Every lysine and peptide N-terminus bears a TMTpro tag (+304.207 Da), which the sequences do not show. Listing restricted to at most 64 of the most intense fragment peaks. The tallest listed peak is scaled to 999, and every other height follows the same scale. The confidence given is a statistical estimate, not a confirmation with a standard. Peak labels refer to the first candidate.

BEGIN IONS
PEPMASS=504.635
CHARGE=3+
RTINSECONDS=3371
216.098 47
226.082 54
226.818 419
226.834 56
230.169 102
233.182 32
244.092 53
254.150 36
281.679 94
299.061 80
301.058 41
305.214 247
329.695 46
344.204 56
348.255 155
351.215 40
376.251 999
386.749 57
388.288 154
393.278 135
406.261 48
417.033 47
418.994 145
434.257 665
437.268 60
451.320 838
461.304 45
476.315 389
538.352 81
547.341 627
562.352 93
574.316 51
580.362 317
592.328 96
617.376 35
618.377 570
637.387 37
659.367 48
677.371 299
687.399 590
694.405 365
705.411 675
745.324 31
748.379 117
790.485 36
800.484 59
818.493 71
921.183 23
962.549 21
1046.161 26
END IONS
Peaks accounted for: {"451.320": "y1", "580.362": "y2", "694.405": "y3", "434.257": "b1", "547.341": "b2", "618.377": "b3", "705.411": "b4", "818.493": "b5", "562.352": "y2-H2O", "281.679": "y2-H2O²⁺", "687.399": "b4-H2O", "800.484": "b5-H2O", "406.261": "a1", "216.098": "NE-CO internal", "226.082": "NE-H2O internal", "244.092": "NE internal", "305.214": "whole tag"}
What it could be:
- EIASLNEK, 60%
- ELASLNEK, 35%
Mass alone cannot separate the I and L versions.
Observed mass: 1510.883 Da

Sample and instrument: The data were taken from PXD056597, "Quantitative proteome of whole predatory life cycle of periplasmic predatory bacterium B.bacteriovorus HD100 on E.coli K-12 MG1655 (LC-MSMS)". Sample: Bdellovibrio bacteriovorus HD100. The enzyme used for digestion was trypsin. Source instrument: Orbitrap Fusion Lumos.